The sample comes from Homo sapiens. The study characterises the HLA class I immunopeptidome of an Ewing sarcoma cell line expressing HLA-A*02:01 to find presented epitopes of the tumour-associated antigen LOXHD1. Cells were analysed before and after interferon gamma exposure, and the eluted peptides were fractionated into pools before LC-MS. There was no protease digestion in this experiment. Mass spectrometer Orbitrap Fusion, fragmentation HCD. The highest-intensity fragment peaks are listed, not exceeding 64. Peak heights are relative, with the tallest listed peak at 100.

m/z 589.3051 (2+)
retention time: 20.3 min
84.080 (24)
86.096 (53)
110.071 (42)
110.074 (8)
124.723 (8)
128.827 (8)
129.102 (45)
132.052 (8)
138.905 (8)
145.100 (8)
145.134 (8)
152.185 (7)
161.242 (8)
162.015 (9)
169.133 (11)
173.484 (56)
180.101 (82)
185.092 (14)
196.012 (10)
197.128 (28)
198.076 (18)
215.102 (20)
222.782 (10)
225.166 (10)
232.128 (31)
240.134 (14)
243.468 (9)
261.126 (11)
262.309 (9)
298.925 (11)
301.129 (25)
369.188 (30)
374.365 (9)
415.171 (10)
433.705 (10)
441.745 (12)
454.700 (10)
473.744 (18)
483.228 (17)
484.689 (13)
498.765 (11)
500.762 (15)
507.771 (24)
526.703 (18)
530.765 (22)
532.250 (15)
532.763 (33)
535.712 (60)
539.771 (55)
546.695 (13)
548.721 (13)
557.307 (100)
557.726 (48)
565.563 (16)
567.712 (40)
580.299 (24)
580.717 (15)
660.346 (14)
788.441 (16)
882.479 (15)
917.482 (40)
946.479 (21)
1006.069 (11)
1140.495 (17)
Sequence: IM(ox)EKKYHNV (confidence 0.99)
Modifications: oxidation on M2
Calculated monoisotopic mass: 1176.5961 Da
Error: -0.4 ppm
Matched intensity: 42%
Cleavages seen: 8 of 8
Protein match: Heterogeneous nuclear ribonucleoprotein D0 (HNRNPD, Q14103)
Explained peaks:
232.128: y2
369.188: y3
532.250: y4
660.346: y5
788.441: y6
917.482: y7
532.763: y8(2+)
261.126: b2
946.479: b7
473.744: b7(2+)
530.765: b8(2+)
215.102: y2-17
500.762: y8-64(2+)
197.128: b2-64
882.479: b7-64
557.307: p-64(2+)
580.299: p-18(2+)
415.171: internal YHN
84.080: immonium K-17
86.096: immonium L/I
110.071: immonium H